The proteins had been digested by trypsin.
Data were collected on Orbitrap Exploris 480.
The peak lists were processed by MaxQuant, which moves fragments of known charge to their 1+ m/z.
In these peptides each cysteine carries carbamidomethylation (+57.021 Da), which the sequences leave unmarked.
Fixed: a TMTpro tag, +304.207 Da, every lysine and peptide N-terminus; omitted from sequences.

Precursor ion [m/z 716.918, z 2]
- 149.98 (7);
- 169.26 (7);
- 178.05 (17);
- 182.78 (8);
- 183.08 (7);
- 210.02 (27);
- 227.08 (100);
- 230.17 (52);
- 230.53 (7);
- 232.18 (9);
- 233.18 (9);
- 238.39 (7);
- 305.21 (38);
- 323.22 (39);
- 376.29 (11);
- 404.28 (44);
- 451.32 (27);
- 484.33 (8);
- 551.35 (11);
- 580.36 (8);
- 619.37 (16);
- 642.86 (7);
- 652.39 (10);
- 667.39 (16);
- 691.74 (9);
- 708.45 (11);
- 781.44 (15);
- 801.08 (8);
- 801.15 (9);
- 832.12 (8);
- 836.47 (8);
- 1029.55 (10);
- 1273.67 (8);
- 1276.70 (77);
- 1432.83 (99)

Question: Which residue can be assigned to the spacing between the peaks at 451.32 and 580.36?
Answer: Delta = 129.04; match: glutamate (E) (residue mass 129.04).

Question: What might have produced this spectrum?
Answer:
1) VFTNSEK - very strong

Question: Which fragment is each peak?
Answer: tag ion (305.21), a1 (376.29), b1 (404.28), y1 (451.32), b2 (551.35), y2 (580.36), b3 (652.39), y3 (667.39), y4 (781.44), y6 (1029.55), precursor (1432.83)

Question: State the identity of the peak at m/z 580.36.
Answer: The identity of the m/z 580.36 peak is y2: the last 2 residues (EK), charge 1+.

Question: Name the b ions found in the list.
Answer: b1, b2 and b3.

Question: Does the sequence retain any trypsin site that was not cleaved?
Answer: Missed sites: 0.

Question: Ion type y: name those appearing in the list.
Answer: y1, y2, y3, y4 and y6.